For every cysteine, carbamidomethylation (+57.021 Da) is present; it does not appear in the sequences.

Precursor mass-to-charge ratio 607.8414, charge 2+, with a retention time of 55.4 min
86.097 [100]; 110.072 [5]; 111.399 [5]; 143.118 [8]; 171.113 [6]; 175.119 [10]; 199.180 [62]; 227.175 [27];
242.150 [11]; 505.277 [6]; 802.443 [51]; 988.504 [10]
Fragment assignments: 175.119 [y1] | 505.277 [y4] | 802.443 [y7] | 988.504 [y9] | 227.175 [b2] | 199.180 [a2] | 86.097 [Imm-L/I]
Putative peptide: LLADPSLTQTR (0.90)
Monoisotopic mass: 1213.6667 Da
Cleavages seen: 4 of 10
Stretches of unproven order: A3-D4, P5-L7, T8-T10

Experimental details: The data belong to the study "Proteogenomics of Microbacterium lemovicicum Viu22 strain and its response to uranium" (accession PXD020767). Species sampled: Microbacterium sp. LEw-1055. The sample: strain: Viu22. Peptides were produced with trypsin as the protease. The instrument used was Q Exactive HF.